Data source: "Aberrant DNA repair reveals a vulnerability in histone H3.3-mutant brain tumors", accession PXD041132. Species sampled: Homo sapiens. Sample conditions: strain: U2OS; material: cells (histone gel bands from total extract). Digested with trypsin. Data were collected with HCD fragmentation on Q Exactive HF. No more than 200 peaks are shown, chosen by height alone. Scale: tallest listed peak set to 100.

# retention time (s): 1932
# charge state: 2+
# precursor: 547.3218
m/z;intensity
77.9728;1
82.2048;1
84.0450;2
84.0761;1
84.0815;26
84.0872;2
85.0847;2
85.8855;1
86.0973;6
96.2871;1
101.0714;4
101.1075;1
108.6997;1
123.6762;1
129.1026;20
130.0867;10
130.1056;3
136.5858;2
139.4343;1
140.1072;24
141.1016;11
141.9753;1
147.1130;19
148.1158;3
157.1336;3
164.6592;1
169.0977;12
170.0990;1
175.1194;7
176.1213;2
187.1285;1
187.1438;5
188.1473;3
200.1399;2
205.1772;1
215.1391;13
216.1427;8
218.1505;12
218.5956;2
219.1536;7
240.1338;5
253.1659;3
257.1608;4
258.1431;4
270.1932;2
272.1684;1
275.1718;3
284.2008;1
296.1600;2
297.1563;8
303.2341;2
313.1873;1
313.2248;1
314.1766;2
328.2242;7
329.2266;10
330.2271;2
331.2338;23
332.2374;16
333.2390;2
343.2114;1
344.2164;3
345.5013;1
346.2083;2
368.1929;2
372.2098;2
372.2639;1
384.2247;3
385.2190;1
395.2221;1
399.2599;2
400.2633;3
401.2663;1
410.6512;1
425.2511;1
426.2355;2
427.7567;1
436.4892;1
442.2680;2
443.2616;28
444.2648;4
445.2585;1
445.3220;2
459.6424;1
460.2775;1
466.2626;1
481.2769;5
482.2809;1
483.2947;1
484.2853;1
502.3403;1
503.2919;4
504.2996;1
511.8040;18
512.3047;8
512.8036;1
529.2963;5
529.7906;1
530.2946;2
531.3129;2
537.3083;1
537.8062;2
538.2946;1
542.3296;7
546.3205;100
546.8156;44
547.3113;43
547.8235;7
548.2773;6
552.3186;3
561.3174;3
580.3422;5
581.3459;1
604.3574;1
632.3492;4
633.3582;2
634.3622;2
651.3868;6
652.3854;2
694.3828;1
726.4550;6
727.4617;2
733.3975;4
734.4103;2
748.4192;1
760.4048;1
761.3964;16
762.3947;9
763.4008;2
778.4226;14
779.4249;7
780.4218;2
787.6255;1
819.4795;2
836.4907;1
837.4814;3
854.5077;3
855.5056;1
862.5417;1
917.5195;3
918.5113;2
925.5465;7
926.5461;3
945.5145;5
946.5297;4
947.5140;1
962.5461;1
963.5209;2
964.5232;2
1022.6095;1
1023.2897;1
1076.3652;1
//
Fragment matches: 147.1130 (y1+); 275.1718 (y2+); 346.2083 (y3+); 443.2616 (y4+); 542.3296 (y5+); 726.4550 (y6+); 854.5077 (y7+); 427.7567 (y7++); 925.5465 (y8+); 1022.6095 (y9+); 511.8040 (y9++); 169.0977 (b2+); 240.1338 (b3+); 368.1929 (b4+); 552.3186 (b5+); 651.3868 (b6+); 819.4795 (b8+); 129.1026 (y1-H2O+); 130.0867 (y1-NH3+); 257.1608 (y2-H2O+); 258.1431 (y2-NH3+); 425.2511 (y4-H2O+); 426.2355 (y4-NH3+); 837.4814 (y7-NH3+); 503.2919 (y9-NH3++); 141.1016 (a2+); 297.1563 (int(PAQ)); 384.2247 (int(AQK(+56.03))); 481.2769 (int(PAQK(+56.03))); 483.2947 (int(AQK(+56.03)V)); 580.3422 (int(PAQK(+56.03)V)); 84.0450 (Imm-Q-NH3); 84.0815 (Imm-K-NH3); 101.0714 (Imm-Q); 101.1075 (Imm-K); 85.0847 (Imm-K-NH3 iso1); 130.1056 (y1-H2O+ iso1); 148.1158 (y1+ iso1); 170.0990 (b2+ iso1); 444.2648 (y4+ iso1); 482.2809 (int(PAQK(+56.03)) iso1); 512.3047 (y9++ iso1); 512.8036 (y9++ iso2); 581.3459 (int(PAQK(+56.03)V) iso1); 652.3854 (b6+ iso1); 727.4617 (y6+ iso1); 855.5056 (y7+ iso1); 926.5461 (y8+ iso1)
Shortlist:
* APAQK(+56.03)VPAQK [probable]
Modifications: propionylation on K5
Bond coverage: 9 of 9
Source protein: Large ribosomal subunit protein eL14 (RPL14, P50914)
Measured neutral mass: 1092.629 Da
Order not shown by the fragments: none